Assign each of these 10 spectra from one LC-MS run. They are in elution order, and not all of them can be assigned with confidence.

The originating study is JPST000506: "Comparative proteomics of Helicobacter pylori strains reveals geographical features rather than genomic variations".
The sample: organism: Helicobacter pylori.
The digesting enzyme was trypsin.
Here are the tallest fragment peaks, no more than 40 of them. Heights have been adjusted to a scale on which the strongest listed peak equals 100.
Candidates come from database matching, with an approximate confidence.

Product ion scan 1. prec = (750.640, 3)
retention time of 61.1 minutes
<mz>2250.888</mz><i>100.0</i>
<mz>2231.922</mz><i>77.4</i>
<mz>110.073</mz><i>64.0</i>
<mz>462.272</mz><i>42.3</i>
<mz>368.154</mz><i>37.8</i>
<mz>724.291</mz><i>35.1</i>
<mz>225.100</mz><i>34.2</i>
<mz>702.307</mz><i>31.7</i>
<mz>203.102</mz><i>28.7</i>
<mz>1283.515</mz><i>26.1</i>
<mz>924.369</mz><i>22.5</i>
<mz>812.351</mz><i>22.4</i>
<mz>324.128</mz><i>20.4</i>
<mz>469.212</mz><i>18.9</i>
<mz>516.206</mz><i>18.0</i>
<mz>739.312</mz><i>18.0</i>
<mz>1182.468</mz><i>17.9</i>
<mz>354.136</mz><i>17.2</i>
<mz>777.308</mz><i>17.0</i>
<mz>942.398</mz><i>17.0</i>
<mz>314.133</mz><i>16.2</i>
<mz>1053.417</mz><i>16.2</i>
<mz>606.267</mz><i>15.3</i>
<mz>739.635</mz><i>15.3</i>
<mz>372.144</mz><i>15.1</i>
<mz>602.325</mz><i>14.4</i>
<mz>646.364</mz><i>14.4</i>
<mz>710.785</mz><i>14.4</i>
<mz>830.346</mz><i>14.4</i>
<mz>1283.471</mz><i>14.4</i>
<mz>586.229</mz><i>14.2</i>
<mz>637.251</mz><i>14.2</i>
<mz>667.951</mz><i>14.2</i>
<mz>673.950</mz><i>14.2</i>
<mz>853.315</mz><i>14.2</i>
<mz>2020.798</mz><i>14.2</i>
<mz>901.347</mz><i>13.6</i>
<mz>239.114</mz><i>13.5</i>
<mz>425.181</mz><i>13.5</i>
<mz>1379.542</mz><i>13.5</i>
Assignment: TEHTHSHHTEEAESVGSHSE and a sodium ion in place of a proton (+21.982 Da), position not fixed by the fragments
Conf.: probable, 90%
Source protein: Small ribosomal subunit protein bS6 (rpsF, P56013)
Ion assignments: imm H (110.073), a2 (203.102), y3-H2O (354.136), b3 (368.154), b4 (469.212), y5 (516.206), b5 (606.267), y18³⁺ (673.950), y7 (702.307), y13²⁺ (710.785), b7-H2O (812.351), b7 (830.346), y8 (853.315), y9 (924.369), y10 (1053.417), y11 (1182.468), y12 (1283.515)

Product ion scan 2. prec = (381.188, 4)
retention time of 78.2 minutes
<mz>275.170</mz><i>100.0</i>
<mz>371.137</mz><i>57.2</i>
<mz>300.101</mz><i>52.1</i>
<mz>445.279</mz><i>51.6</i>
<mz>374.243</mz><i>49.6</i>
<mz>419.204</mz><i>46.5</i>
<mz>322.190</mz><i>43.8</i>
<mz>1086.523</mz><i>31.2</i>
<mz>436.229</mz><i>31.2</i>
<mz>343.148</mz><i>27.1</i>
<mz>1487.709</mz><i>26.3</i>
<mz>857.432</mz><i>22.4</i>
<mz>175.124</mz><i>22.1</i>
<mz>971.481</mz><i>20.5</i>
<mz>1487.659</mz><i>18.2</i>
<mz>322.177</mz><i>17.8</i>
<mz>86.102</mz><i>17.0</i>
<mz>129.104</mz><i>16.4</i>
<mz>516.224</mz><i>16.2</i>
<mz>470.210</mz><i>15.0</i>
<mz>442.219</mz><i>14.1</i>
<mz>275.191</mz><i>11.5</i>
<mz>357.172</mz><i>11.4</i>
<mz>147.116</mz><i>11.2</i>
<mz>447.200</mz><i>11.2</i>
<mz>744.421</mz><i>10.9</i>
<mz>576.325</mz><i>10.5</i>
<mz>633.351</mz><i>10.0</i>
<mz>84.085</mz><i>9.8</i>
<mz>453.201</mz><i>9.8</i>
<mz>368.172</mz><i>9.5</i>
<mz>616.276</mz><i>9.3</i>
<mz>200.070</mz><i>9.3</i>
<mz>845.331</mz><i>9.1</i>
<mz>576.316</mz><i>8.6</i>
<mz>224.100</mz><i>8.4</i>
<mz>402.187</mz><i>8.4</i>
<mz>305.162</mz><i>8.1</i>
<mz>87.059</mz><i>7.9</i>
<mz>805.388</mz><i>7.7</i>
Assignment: [Carbamidomethyl]-LKEEKGDNDNFR
Conf.: unlikely, 35%
Ion assignments: y2-NH3 (305.162), y2 (322.190), y3-NH3 (419.204), y3 (436.229), b7 (857.432), b8 (971.481), b9 (1086.523)

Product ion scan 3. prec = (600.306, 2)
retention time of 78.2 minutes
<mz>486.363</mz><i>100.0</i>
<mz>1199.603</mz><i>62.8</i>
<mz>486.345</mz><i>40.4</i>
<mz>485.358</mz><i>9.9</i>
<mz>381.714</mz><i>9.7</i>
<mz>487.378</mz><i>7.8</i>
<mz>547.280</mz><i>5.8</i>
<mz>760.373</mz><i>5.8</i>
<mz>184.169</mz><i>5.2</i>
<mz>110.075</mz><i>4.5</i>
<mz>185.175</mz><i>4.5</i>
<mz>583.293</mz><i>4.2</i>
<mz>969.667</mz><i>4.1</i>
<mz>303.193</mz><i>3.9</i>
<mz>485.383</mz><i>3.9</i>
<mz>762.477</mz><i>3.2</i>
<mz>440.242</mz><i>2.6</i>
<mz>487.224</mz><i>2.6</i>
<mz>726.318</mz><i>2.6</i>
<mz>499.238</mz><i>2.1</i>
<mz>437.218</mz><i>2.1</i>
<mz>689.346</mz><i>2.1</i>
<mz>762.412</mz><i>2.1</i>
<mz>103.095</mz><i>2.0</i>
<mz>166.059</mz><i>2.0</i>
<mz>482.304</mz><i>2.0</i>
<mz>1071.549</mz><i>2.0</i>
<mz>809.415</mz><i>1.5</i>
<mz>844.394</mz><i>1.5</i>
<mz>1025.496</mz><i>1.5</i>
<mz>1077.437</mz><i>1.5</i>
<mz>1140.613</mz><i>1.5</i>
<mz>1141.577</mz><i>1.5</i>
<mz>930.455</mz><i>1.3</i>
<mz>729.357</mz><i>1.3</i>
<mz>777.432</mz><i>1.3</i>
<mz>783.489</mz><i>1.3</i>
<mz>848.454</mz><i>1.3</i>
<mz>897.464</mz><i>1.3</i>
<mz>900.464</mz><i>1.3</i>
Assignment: [Carbamidomethyl]-RGSISMAHAGR
Conf.: unlikely, 15%
Lower-ranked matches: [Carbamidomethyl]-RGSLSMAHAGR (unlikely, 15%)
The sequence fits with Ile and with Leu.
Ion assignments (best match): imm H (110.075), y4 (440.242), b6 (689.346), y7 (729.357), b7 (760.373), b10 (1025.496)

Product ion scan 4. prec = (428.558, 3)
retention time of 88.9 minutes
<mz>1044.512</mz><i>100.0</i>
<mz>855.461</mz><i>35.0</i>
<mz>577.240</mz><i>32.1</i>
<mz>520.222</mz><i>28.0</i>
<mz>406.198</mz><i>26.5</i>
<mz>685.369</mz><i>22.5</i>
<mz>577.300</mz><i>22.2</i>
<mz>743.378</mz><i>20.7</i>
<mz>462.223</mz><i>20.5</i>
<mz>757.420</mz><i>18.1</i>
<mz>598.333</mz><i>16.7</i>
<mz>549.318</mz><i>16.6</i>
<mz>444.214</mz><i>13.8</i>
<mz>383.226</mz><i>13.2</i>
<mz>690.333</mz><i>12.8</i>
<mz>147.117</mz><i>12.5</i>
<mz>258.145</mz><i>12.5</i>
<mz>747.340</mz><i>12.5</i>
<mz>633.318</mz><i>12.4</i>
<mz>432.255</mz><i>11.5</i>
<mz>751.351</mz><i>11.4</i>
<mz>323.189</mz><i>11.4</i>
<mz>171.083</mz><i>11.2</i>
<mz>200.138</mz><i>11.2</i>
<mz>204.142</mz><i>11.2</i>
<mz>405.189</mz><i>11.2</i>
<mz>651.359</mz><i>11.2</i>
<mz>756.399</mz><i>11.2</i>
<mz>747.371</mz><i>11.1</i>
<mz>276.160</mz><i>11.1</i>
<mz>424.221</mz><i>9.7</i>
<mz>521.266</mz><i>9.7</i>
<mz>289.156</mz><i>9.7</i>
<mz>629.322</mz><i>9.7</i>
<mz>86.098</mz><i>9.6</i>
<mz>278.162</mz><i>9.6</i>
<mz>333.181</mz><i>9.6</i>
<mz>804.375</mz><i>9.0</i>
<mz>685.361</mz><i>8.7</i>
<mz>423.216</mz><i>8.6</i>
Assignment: [Carbamidomethyl]-KHTLNLDEEK
Conf.: unlikely, 30%
Lower-ranked matches: KH[Carbamidomethyl]TLNLDEEK (unlikely, 25%); K[Carbamidomethyl]HTLNLDEEK (unlikely, 15%)
The peaks do not settle the modification site.
Ion assignments (best match): imm L/I (86.098), y1 (147.117), y2-H2O (258.145), y2 (276.160), b2 (323.189), y4 (520.222), y5 (633.318), b5 (651.359), y6 (747.340)

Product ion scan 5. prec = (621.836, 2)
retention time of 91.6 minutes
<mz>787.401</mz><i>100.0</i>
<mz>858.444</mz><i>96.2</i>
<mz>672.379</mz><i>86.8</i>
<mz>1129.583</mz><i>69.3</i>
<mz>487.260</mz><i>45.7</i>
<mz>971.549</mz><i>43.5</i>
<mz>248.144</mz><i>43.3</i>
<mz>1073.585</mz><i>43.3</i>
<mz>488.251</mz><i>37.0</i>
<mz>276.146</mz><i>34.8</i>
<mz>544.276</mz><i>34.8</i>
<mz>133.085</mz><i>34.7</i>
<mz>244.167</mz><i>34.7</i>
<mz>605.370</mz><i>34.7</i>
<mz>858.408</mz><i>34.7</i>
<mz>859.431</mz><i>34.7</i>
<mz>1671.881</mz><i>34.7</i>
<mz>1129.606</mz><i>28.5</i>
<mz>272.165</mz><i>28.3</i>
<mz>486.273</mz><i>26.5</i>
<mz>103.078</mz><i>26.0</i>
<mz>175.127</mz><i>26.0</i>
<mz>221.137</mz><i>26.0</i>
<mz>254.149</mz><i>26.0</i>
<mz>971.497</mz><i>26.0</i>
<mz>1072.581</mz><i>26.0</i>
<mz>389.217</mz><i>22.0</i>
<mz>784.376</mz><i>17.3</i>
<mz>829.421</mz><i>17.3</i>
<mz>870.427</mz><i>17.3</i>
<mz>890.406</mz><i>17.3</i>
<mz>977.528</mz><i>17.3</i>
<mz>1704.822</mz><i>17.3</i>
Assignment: IGTLADK[Carbamidomethyl]PNEK
Conf.: possible, 60%
Lower-ranked matches: IGTLADKPNE[Carbamidomethyl]K (unlikely, 10%)
The peaks do not settle the modification site.
Ion assignments (best match): a3 (244.167), b3-H2O (254.149), b3 (272.165), y8²⁺ (486.273), y4 (487.260), y5 (672.379), y6 (787.401), y7 (858.444), y8 (971.549), y9 (1072.581), y10 (1129.583)

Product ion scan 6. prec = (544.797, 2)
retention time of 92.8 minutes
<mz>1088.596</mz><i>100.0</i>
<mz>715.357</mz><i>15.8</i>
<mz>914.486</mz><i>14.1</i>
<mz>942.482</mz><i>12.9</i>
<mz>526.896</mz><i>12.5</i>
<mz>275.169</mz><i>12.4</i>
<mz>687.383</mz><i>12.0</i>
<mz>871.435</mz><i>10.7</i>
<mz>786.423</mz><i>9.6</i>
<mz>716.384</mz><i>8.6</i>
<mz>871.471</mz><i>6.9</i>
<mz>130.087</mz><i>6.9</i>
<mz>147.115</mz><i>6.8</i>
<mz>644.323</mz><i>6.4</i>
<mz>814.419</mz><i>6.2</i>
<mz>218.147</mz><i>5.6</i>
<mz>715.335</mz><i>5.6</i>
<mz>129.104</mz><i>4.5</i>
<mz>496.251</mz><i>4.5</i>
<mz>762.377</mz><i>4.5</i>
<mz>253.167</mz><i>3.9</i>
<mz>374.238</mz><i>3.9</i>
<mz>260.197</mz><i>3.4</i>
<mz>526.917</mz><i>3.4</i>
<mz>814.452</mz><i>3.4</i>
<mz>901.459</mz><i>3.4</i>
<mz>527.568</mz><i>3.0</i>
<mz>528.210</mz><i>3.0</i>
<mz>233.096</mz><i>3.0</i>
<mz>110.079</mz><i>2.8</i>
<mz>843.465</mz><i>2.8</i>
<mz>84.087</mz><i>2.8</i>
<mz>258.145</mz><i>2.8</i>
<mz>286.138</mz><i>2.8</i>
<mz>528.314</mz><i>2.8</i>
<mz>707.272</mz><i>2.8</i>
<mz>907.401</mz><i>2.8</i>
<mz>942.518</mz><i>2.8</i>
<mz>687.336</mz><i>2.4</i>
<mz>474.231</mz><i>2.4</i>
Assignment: [Carbamidomethyl]-IREGMAVGAK
Conf.: likely, 70%
Ion assignments: y1-NH3 (130.087), y1 (147.115), y2 (218.147), y3-NH3 (258.145), y3 (275.169), y4 (374.238), b4-NH3 (496.251), b5 (644.323), b6 (715.357), y8 (762.377), a7 (786.423), b7 (814.419), b8 (871.435), y9-NH3 (901.459), a9 (914.486), b9 (942.482)

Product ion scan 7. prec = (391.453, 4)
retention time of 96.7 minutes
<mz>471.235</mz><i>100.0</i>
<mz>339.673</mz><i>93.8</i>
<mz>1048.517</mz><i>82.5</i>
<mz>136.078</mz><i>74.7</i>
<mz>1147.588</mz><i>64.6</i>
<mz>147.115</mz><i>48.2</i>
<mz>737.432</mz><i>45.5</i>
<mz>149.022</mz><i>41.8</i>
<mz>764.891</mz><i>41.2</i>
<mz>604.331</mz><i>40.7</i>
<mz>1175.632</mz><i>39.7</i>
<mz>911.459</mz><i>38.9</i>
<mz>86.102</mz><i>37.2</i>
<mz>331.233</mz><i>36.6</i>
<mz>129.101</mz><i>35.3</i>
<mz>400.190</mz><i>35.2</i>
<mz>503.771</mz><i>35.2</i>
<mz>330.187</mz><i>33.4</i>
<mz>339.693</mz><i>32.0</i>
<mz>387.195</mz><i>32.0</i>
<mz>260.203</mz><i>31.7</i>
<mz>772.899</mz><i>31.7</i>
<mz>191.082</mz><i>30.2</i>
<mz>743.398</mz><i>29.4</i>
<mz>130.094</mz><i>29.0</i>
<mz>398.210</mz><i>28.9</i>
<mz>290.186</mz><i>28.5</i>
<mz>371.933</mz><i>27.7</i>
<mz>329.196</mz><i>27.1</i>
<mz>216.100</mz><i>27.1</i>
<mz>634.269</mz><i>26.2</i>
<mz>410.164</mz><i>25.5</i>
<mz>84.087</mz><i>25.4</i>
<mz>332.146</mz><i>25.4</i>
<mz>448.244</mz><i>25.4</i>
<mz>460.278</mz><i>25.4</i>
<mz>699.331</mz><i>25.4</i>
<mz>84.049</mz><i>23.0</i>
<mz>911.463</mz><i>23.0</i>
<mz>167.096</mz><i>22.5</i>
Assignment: NTSIVHH[Carbamidomethyl]QEEALK
Conf.: possible, 50%
Lower-ranked matches: NTSIVHHQE[Carbamidomethyl]EALK (unlikely, 15%)
The peaks do not settle the modification site.
Ion assignments (best match): y1 (147.115), b2 (216.100), y3 (331.233), p-NH3⁴⁺ (387.195), b4-H2O (398.210), y4 (460.278), y7 (911.459), y8 (1048.517), y9 (1147.588)

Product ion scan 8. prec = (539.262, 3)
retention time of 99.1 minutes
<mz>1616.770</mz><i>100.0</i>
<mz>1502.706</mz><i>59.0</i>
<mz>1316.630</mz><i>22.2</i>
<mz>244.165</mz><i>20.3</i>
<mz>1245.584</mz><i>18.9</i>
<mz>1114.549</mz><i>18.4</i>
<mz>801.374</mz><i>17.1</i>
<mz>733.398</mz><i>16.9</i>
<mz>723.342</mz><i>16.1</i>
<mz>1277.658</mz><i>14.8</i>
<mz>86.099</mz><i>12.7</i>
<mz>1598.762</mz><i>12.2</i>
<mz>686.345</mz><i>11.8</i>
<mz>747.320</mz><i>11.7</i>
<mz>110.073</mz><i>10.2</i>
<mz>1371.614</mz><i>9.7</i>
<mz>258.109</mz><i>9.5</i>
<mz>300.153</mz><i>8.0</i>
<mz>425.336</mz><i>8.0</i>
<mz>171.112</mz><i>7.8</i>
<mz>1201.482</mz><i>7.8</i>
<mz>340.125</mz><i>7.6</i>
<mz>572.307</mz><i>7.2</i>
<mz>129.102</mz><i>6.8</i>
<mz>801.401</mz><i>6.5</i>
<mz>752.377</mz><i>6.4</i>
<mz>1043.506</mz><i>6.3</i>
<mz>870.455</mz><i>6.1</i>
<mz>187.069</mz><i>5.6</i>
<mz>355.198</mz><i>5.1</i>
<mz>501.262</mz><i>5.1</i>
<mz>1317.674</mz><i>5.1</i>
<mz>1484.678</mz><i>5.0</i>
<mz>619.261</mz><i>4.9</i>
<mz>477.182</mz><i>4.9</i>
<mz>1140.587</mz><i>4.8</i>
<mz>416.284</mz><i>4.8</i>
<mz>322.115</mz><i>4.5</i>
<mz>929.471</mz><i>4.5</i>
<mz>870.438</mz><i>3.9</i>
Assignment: LGEAMANKN[Deamidated]NAEQPK
Conf.: probable, 95%
PTMs: deamidation on N9
Molecular formula: C66H110N20O25S
Monoisotopic mass: 1614.7672 Da
Source protein: Chaperone protein DnaK (dnaK, P55994)
Ion assignments: imm L/I (86.099), y1-H2O (129.102), b2 (171.112), internal-GE (187.069), y2 (244.165), internal-EQ (258.109), b3 (300.153), y3-NH3 (355.198), y4 (501.262), y5 (572.307), y6 (686.345), y13²⁺ (723.342), y7 (801.374), y8 (929.471), y9 (1043.506), y10 (1114.549), y11 (1245.584), y12 (1316.630), y14-H2O (1484.678), y14 (1502.706)

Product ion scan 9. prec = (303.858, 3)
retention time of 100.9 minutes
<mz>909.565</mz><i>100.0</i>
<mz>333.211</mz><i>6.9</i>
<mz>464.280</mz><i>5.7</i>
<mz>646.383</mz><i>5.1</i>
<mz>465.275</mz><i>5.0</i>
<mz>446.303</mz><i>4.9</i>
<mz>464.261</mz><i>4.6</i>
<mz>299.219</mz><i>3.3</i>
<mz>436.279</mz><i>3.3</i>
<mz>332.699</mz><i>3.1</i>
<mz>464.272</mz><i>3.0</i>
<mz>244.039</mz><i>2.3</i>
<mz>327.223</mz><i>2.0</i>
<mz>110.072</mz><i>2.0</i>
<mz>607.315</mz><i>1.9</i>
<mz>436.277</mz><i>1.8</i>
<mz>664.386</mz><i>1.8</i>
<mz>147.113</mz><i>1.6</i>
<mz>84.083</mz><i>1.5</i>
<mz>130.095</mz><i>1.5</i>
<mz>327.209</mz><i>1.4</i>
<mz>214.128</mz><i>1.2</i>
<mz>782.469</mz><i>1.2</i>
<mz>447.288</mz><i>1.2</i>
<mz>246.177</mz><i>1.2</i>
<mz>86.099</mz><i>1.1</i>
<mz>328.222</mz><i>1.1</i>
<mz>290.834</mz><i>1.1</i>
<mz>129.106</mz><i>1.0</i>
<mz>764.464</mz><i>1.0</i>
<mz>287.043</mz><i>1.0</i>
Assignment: [Carbamidomethyl]-RLHLSVK
Conf.: probable, 85%
PTMs: carbamidomethylation on the N-terminus
Molecular formula: C40H72N14O10
Monoisotopic mass: 908.5556 Da
Source protein: Nucleoside diphosphate kinase (ndk, P56075)
Ion assignments: imm L/I (86.099), imm H (110.072), y1 (147.113), b1 (214.128), y2 (246.177), a2 (299.219), b2 (327.209), b5²⁺ (332.699), y3 (333.211), a3 (436.277), y4 (446.303), b3 (464.272), b5-H2O (646.383), b5 (664.386), p (909.565)

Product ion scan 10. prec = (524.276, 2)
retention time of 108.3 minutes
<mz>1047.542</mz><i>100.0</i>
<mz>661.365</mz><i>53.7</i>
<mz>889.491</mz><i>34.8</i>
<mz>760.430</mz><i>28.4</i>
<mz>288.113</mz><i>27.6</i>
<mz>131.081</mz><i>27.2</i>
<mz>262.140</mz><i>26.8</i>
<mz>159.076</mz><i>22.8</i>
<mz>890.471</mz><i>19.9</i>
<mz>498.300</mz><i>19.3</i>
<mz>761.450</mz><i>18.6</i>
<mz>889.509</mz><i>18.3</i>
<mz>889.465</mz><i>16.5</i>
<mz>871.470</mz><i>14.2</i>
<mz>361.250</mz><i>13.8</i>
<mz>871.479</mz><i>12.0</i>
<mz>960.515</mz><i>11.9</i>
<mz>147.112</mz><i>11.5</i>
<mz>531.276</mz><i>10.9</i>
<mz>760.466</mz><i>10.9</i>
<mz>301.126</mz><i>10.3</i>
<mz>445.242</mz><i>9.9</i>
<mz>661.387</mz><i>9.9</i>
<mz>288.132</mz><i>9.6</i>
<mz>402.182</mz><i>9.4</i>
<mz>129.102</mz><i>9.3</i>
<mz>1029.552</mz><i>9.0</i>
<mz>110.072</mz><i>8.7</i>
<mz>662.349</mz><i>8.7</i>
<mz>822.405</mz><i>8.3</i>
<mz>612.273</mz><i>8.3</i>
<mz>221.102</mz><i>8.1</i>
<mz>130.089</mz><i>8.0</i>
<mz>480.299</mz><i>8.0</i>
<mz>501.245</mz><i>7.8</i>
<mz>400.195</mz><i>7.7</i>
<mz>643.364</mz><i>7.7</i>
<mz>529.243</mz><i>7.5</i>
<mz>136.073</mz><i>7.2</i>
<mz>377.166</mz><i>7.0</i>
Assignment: SAEVYHTLK
Conf.: confident, 99%
PTMs: none
Molecular formula: C47H74N12O15
Monoisotopic mass: 1046.5397 Da
Source protein: Enolase (eno, P48285)
Cleavage: one end was not made by the enzyme
Ion assignments: imm H (110.072), y1-H2O (129.102), y1-NH3 (130.089), a2 (131.081), imm Y (136.073), y1 (147.112), b2 (159.076), b3 (288.113), internal-YH (301.126), y3 (361.250), internal-VYH (400.195), y7²⁺ (445.242), y4-H2O (480.299), y4 (498.300), internal-VYHT (501.245), y5-H2O (643.364), y5 (661.365), y6 (760.430), y7-H2O (871.470), y7 (889.465), y8 (960.515), p (1047.542)